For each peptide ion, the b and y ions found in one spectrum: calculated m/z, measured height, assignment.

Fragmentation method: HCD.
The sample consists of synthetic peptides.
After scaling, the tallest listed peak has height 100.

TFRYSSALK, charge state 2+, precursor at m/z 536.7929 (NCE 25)
147.113,100 y1;249.123,3 b2;260.197,31 y2;328.164,1 b5++;331.234,4 y3;371.680,1 b6++;405.224,6 b3;407.198,9 b7++;
412.735,2 y7++;418.266,3 y4;463.740,5 b8++;486.269,4 y8++;505.298,2 y5;568.288,1 b4;655.320,4 b5;668.361,6 y6;
742.352,5 b6;813.389,62 b7;824.462,3 y7;926.473,88 b8

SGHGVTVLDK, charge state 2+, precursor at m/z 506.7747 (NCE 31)
145.061,1 b2;147.113,30 y1;262.140,40 y2;282.120,26 b3;339.141,15 b4;375.224,17 y3;433.722,1 b9++;434.748,100 y8++;
438.210,16 b5;463.259,13 y9++;539.257,10 b6;575.340,13 y5;638.326,17 b7;674.408,9 y6;731.430,54 y7;751.410,9 b8;
866.437,9 b9;868.489,2 y8;925.510,1 y9

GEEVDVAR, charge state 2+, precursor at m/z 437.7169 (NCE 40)
175.119,67 y1;187.071,82 b2;246.156,36 y2;316.114,9 b3;345.224,100 y3;460.251,93 y4;559.320,56 y5;688.362,55 y6

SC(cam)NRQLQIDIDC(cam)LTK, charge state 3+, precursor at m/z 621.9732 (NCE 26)
147.113,3 y1;248.070,14 b2;248.160,5 y2;259.611,1 b4++;323.640,13 b5++;361.245,3 y3;362.113,1 b3;375.197,2 y6++;
380.182,23 b6++;432.710,2 y7++;444.211,57 b7++;489.252,7 y8++;500.753,11 b8++;518.214,6 b4;521.275,12 y4;553.282,2 y9++;
558.267,14 b9++;614.809,1 b10++;636.302,30 y5;646.273,24 b5;672.322,1 b11++;749.386,35 y6;751.903,4 y12++;759.357,39 b6;
808.925,42 y13++;859.403,2 b14++;864.413,100 y7;887.415,42 b7;888.940,3 y14++;977.497,76 y8;1000.499,4 b8;1105.556,15 y9;
1115.526,5 b9;1218.640,1 y10

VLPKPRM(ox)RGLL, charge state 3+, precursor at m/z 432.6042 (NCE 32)
132.102,1 y1;213.160,7 b2;429.753,8 y7++;493.800,4 y8++;542.326,100 y9++;598.868,6 y10++

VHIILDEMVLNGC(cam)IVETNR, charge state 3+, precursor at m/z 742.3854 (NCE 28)
175.119,32 y1;237.135,10 b2;289.162,6 y2;350.219,9 b3;390.210,35 y3;463.303,7 b4;519.252,52 y4;525.786,10 b9++;
618.321,88 y5;667.860,8 b12++;691.414,10 b6;731.405,39 y6;820.456,66 b7;891.435,87 y7;938.469,8 y16++;948.457,69 y8;
951.497,100 b8;1050.565,72 b9;1062.500,43 y9;1163.649,11 b10;1175.584,20 y10

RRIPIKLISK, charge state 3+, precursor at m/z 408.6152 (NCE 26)
147.113,100 y1;234.145,44 y2;382.766,11 b6++;439.308,44 b7++;495.850,52 b8++;539.366,74 b9++